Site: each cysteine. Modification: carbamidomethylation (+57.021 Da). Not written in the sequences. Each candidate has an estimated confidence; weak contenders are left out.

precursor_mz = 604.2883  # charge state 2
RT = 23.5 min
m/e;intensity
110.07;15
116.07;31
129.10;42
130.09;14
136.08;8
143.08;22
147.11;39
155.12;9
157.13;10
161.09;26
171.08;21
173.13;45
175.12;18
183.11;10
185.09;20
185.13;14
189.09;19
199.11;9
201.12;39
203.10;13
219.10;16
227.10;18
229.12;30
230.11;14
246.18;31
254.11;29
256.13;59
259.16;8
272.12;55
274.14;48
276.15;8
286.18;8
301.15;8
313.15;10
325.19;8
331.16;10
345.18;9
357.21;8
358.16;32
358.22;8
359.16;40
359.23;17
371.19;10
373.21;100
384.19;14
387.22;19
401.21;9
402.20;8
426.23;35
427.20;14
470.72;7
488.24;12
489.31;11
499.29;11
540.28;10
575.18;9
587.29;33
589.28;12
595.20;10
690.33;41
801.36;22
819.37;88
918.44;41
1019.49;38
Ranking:
- STTVETTDPEK, secure
Modifications: none
Molecular formula: C49H82N12O23
Precursor mass error: +0.4 ppm
Taxon: Bos taurus
Peptide ends: one end was not made by the enzyme
Order not fixed by the main ion series: S1-T2
Assignments: 129.10 y1-H2O; 130.09 y1-NH3; 147.11 y1; 161.09 a2; 171.08 b2-H2O; 189.09 b2; 272.12 b3-H2O; 276.15 y2; 371.19 b4-H2O; 373.21 y3; 488.24 y4; 589.28 y5; 690.33 y6; 801.36 y7-H2O; 819.37 y7; 918.44 y8; 1019.49 y9

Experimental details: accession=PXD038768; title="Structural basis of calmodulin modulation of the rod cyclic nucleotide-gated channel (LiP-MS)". Source organism: Bos taurus. The protease here was trypsin. MS/MS on Orbitrap Exploris 480, fragmentation by HCD.